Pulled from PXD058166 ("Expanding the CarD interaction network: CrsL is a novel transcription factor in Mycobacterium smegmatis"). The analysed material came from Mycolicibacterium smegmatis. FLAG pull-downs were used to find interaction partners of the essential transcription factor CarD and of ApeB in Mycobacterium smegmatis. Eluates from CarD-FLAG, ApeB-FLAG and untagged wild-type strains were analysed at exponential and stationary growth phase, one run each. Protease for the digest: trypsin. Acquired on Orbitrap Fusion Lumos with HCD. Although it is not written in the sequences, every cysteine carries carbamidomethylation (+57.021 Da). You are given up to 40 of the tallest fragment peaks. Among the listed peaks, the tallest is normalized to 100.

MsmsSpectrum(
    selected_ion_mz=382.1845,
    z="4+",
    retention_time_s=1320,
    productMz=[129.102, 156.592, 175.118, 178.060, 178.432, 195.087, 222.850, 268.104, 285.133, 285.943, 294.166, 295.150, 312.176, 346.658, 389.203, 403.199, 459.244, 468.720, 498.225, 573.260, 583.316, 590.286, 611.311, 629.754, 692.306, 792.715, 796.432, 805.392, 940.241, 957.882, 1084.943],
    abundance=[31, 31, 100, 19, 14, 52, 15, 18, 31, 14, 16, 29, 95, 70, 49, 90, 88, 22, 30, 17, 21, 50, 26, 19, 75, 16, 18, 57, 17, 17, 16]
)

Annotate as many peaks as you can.
| m/z | ion |
|---|---|
| 175.118 | y1 +R |
| 312.176 | y2 +H |
| 156.592 | y2++ |
| 459.244 | y3 +F |
| 590.286 | y4 +M |
| 195.087 | b2 +GH |
| 692.306 | b6 |
| 346.658 | b6++ |
| 805.392 | b7 +I |
| 403.199 | b7++ |
| 468.720 | b8++ +M |
| 294.166 | y2-H2O |
| 295.150 | y2-NH3 |
| 573.260 | y4-NH3 |
| 285.133 | internal-FH |
| 498.225 | internal-DRPE |

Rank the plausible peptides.
GHDRPEIMMFHR (prob. 0.99)